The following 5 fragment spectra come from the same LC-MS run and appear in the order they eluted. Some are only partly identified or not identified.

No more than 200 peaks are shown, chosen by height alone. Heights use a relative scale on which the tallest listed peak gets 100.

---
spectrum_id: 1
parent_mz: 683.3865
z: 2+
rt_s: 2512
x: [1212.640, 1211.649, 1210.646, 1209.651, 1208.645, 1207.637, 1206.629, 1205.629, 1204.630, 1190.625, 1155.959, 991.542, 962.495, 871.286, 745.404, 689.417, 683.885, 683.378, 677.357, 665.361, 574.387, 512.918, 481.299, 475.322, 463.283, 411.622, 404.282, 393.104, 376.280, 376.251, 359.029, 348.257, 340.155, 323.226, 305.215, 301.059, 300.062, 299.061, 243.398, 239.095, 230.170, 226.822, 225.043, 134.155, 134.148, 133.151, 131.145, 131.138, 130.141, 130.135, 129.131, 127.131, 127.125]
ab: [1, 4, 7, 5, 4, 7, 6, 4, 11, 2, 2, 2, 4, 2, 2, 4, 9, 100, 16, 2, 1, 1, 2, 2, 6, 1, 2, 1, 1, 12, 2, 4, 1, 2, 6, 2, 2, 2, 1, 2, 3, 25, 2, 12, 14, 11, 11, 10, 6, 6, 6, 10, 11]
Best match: [TMTpro]-VAVDGSGTVTR (80%)
Annotated peaks:
ion	m/z
y7	677.357
tag reporter	134.148
tag reporter	134.155
tag reporter	127.125
tag reporter	131.145
tag reporter	133.151
tag reporter	127.131
tag reporter	131.138
tag reporter	129.131
tag reporter	130.141
tag reporter	130.135
whole tag	305.215
b4	689.417
y10	962.495
b2	475.322
b1	404.282
b8	991.542
b3	574.387

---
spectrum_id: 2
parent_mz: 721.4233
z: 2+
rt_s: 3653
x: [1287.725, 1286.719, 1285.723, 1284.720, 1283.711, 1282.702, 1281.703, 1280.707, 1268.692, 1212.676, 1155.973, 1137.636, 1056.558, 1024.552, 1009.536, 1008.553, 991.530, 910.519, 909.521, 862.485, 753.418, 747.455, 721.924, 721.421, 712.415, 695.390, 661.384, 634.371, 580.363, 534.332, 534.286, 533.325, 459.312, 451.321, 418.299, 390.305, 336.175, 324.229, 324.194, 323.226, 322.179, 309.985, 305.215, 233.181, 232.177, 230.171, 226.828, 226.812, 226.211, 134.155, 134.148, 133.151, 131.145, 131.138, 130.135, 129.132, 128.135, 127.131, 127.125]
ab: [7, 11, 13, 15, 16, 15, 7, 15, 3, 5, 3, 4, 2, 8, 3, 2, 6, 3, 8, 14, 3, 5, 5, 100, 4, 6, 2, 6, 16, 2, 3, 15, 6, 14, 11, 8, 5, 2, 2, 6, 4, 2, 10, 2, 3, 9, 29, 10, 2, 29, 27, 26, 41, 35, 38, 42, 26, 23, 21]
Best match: [TMTpro]-LDTLDEK[TMTpro] (90%)
Theoretical neutral mass: 1440.8321 Da
Protein: TIGR04552 family protein (Bd1843, Q6MM05)
Residues: 260-266
Protein's organism: Bdellovibrio bacteriovorus
Stretches of unproven order: none
Annotated peaks:
ion	m/z
p++	721.421
tag reporter	129.132
tag reporter	131.145
tag reporter	130.135
tag reporter	131.138
tag reporter	134.155
tag reporter	134.148
tag reporter	133.151
tag reporter	128.135
tag reporter	127.131
tag reporter	127.125
y2	580.363
b2	533.325
b5	862.485
y1	451.321
b1	418.299
whole tag	305.215
y5	909.521
y6	1024.552
a1	390.305
b6	991.530
b3	634.371
y3	695.390
b4	747.455
p++ M+1	721.924
p-H2O++	712.415
y5 M+1	910.519
b2 M+1	534.332

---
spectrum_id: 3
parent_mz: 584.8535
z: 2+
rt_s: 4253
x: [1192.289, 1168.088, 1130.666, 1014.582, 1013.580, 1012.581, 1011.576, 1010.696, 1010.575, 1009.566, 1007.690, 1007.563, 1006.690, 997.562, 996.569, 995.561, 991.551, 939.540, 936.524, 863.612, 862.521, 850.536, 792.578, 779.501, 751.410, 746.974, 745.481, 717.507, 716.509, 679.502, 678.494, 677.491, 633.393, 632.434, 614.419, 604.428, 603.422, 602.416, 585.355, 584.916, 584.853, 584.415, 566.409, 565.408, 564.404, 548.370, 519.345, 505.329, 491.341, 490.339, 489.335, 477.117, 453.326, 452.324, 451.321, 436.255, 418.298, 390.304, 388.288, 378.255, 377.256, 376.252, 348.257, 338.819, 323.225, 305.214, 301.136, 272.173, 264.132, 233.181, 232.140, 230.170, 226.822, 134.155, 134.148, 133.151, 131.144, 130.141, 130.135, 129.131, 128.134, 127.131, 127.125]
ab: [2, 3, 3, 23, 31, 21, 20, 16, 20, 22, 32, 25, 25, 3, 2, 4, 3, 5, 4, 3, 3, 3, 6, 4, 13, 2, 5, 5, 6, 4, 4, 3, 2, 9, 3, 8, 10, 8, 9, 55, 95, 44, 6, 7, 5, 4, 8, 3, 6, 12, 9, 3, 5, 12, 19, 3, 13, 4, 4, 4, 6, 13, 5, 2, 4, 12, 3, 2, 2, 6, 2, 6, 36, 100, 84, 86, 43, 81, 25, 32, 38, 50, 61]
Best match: [TMTpro]-ITLFASGR (80%)
Annotated peaks:
ion	m/z
tag reporter	134.155
p++	584.853
tag reporter	133.151
tag reporter	134.148
tag reporter	130.141
tag reporter	127.125
tag reporter	127.131
tag reporter	131.144
tag reporter	128.134
tag reporter	129.131
tag reporter	130.135
b1	418.298
y7	751.410
whole tag	305.214
b3	632.434
p++ M+1	585.355
b2	519.345
b4	779.501
a1	390.304
b3-H2O	614.419
b5	850.536
y2	232.140

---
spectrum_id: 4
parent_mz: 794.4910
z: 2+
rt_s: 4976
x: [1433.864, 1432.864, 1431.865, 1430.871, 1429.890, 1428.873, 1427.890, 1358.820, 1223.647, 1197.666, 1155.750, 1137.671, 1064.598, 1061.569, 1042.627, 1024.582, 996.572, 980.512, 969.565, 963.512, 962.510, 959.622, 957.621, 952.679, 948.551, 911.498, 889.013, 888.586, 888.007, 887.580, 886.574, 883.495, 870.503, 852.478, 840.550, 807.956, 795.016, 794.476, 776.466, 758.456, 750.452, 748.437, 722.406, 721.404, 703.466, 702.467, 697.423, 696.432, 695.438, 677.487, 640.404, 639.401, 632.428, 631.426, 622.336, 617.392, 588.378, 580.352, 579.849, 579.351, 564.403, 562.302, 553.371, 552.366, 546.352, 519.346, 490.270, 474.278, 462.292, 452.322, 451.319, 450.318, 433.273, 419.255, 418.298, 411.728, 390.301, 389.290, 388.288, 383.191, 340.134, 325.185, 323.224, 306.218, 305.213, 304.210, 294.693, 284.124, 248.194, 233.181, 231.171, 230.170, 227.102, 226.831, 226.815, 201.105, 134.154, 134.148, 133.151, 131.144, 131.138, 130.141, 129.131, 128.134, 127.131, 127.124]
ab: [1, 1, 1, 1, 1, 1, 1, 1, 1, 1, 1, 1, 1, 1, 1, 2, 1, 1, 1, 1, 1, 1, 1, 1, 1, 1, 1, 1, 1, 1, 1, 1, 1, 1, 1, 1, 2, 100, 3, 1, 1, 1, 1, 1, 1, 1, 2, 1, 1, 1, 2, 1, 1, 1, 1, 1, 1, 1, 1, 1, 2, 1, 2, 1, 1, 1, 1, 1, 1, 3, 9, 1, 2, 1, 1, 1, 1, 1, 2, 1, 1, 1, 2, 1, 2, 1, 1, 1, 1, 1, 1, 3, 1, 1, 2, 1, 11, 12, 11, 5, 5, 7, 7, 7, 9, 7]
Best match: [TMTpro]-QIAMYLIK[TMTpro] (95%)
Theoretical neutral mass: 1586.9715 Da
Protein: Chromosomal replication initiator protein DnaA (dnaA, Q6MRS1)
Residues: 408-415
Protein's organism: Bdellovibrio bacteriovorus
Stretches of unproven order: none
Annotated peaks:
ion	m/z
tag reporter	134.148
tag reporter	134.154
tag reporter	133.151
tag reporter	127.131
y1	451.319
tag reporter	127.124
tag reporter	128.134
tag reporter	129.131
tag reporter	130.141
tag reporter	131.138
tag reporter	131.144
y1 M+1	452.322
whole tag	305.213
b1	433.273
y2	564.403
b6	1024.582
b5	911.498
b4	748.437
b3	617.392
b7	1137.671
b2	546.352
y4	840.550
y3	677.487
y6	1042.627
whole tag M+1	306.218

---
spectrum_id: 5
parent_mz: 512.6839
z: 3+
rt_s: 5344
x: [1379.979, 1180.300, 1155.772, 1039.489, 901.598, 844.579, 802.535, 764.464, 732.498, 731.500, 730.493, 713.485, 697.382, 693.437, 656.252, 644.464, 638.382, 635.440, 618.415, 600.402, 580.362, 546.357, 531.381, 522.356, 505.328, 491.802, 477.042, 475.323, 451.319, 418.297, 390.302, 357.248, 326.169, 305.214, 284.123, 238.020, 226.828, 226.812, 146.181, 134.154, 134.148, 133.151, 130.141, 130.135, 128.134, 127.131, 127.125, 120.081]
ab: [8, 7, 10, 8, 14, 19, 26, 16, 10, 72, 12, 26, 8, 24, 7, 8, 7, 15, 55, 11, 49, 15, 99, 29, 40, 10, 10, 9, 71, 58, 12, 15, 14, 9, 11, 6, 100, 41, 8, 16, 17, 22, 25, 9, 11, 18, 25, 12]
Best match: [TMTpro]-ILLSAVLAK[TMTpro] (99%)
Theoretical neutral mass: 1535.0307 Da
Protein: ABC-type Manganese and zinc uptake system, ATPase component (Bd3372, Q6MI08)
Residues: 122-130
Protein's organism: Bdellovibrio bacteriovorus
Stretches of unproven order: none
Annotated peaks:
ion	m/z
b2	531.381
b4	731.500
y1	451.319
b1	418.297
y3-NH3	618.415
y2-NH3	505.328
y2	522.356
b4-H2O	713.485
b5	802.535
tag reporter	127.125
tag reporter	130.141
tag reporter	133.151
tag reporter	127.131
tag reporter	134.148
tag reporter	134.154
y3	635.440
b6	901.598
a1	390.302
tag reporter	128.134
b4 M+1	732.498
whole tag	305.214
tag reporter	130.135
b3	644.464

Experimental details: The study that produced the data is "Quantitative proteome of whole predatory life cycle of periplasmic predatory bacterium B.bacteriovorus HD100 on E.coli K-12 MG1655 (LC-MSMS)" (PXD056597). Organism: Bdellovibrio bacteriovorus HD100. Recorded for this sample: strain: HD100 and K-12 MG1655; material: cell pellet; genotype: wild type; medium: Ca/HEPES buffer. Digested with trypsin. Data acquired on Orbitrap Fusion Lumos.